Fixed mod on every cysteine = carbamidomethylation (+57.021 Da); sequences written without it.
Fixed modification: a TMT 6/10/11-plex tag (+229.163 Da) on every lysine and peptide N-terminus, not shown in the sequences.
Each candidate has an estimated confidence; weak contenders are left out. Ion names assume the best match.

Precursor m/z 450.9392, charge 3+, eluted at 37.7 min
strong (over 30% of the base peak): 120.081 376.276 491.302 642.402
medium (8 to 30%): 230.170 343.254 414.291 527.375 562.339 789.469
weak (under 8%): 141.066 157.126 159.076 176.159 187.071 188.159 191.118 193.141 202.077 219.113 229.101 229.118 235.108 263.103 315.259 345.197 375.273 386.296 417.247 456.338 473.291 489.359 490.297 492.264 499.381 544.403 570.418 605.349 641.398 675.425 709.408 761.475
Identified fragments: 120.081 is Imm-F | 642.402 is b4 | 491.302 is y2 | 376.276 is y1 | 414.291 is b2 | 562.339 is y3 | 230.170 is whole tag | 527.375 is b3 | 343.254 is b1 | 789.469 is b5 | 235.108 is internal DF-CO | 315.259 is a1 | 761.475 is a5 | 191.118 is internal FA-CO | 709.408 is y4 | 473.291 is y2-H2O | 499.381 is a3 | 386.296 is a2 | 159.076 is internal AD-CO | 187.071 is internal AD | 219.113 is internal FA | 263.103 is internal DF | 229.118 is internal LD
Match: LALDFADK
Estimated probability: 0.99
Precursor error: -0.2 ppm
Intensity explained: 93%
Backbone bonds with an ion: 7 of 7
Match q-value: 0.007
Neutral mass: 1349.796 Da

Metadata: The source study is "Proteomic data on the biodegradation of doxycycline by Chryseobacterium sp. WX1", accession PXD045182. Material from Chryseobacterium sp. P567 was analysed. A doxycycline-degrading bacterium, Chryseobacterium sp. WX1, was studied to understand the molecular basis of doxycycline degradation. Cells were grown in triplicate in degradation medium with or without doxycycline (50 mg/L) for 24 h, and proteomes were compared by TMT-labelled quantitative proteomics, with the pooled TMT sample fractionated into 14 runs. Recorded for this sample: strain: WX1; material: cells; time: 24 h; medium: doxycycline degradation medium. The digest was prepared with trypsin. Spectra were acquired by HCD fragmentation; the instrument was Orbitrap Exploris 480.